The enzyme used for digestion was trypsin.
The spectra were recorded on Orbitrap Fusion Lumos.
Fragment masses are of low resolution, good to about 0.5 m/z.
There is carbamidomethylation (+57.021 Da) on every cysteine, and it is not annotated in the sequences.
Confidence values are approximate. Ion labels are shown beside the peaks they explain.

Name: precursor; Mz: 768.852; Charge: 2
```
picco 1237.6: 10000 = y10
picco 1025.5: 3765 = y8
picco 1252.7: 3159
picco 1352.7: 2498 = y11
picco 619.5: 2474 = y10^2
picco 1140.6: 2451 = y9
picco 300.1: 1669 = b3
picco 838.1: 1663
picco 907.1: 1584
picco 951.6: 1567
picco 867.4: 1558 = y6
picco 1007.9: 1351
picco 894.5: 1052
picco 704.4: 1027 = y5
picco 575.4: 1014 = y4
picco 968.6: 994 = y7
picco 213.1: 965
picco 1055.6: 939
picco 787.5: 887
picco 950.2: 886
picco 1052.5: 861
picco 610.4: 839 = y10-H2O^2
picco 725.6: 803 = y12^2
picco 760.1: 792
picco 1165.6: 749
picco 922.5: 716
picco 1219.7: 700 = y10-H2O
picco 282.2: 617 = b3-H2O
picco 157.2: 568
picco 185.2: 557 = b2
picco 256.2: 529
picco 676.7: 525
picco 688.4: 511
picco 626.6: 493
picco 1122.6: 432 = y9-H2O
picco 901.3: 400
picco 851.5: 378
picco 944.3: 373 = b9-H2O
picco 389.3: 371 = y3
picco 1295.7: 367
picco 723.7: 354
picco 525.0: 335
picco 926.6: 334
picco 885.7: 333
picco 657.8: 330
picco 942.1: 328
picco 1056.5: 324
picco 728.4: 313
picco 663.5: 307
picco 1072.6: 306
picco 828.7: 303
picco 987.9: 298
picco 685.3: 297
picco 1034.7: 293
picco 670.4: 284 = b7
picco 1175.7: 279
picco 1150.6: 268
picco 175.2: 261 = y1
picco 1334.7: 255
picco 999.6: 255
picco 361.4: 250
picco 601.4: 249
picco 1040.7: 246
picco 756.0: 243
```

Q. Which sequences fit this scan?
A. SPDPDGTYEWTLR
Chance of being right: 0.99

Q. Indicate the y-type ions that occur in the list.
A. y1, y3, y4, y5, y6, y7, y8, y9, y10, y11 and y12.